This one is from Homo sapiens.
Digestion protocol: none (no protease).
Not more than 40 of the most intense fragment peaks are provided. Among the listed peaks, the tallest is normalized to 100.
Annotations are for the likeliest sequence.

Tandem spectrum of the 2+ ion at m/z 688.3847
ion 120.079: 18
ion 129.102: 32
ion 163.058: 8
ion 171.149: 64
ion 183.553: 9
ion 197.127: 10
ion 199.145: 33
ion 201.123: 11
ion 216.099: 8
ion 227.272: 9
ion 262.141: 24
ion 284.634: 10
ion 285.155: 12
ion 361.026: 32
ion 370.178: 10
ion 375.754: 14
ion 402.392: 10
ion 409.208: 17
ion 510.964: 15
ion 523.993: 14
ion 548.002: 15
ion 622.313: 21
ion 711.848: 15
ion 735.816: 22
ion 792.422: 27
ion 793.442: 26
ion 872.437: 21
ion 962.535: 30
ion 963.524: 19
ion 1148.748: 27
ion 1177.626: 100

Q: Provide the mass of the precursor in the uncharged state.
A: 1374.755 Da [(m/z − 1.00728) × 2].

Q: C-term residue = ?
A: That is aspartate (D).

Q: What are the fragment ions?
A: 262.141 is y2 +KD; 409.208 is y3 +F; 792.422 is y7; 962.535 is y9 +GL; 1177.626 is y11 +TN; 199.145 is b2 +VV; 171.149 is a2; 201.123 is int. VT; 216.099 is int. TN; 285.155 is int. NGL; 120.079 is imm F

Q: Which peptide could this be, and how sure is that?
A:
1. VVTNGLGINVFKD - 0.99

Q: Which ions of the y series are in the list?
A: y2, y3, y7, y9 and y11.

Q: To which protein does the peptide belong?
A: Nicotinamide phosphoribosyltransferase (NAMPT, P43490), residues 404 to 416.

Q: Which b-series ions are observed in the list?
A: b2.

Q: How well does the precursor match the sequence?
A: Computed m/z 688.3826, giving +3.0 ppm error.